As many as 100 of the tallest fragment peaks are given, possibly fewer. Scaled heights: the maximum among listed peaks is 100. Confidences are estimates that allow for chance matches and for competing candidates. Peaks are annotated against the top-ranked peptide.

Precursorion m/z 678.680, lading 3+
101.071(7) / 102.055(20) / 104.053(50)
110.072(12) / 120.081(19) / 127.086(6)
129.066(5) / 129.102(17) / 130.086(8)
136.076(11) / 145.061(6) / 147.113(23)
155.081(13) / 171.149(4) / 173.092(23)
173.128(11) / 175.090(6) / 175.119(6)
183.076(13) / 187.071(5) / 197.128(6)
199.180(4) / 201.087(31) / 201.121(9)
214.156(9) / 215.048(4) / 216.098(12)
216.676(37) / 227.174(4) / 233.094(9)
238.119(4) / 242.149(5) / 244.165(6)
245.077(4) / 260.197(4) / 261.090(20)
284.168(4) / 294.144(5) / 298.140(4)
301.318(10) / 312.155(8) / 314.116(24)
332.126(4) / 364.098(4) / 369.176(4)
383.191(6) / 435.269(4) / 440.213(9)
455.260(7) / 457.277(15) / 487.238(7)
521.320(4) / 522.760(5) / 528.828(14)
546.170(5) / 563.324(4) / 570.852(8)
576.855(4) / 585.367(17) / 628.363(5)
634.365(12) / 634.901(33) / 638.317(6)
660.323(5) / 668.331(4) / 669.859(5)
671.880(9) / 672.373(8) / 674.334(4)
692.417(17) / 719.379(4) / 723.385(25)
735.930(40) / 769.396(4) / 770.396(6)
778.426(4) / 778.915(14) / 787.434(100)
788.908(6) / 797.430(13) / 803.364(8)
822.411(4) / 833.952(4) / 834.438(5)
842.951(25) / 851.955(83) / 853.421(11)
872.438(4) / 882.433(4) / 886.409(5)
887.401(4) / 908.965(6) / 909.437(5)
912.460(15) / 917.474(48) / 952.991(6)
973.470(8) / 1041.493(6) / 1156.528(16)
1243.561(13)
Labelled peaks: y1 = 147.113, y8^2 = 528.828, y9^2 = 585.367, y10^2 = 634.901, y11^2 = 692.417, y12^2 = 735.930, y13^2 = 787.434, y14^2 = 851.955, y15^2 = 917.474, y16^2 = 952.991, b2 = 201.087, b3 = 332.126, y1-H2O = 129.102, y1-NH3 = 130.086, y9-NH3^2 = 576.855, y13-H2O^2 = 778.426, y13-NH3^2 = 778.915, y14-H2O^2 = 842.951, y15-NH3^2 = 908.965, b2-H2O = 183.076, b3-H2O = 314.116, b5-H2O = 546.170, a1 = 102.055, a2 = 173.092, LL-CO internal = 199.180, LL internal = 227.174, ME-CO internal = 233.094, ME internal = 261.090, MEC internal = 364.098, imm Q = 101.071, imm M = 104.053
Interpretation: EAMECSDVIWQRGLLRK, 0.99
Calculated monoisotopic mass: 2033.0187 Da
Matched intensity: 56%
Cleavages seen: 10 of 16
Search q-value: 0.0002
Protein's organism: Mus musculus
Order taken from the database: W10-R16

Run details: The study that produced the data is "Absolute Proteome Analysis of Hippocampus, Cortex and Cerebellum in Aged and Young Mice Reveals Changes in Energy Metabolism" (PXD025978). Biological source: Mus musculus. The sample: strain: C57BL/10J; extract: SDS lysate, MED FASP LysC and trypsin digest. The protein sample was treated with trypsin for digestion. Acquisition details: instrument Q Exactive HF, fragmentation HCD.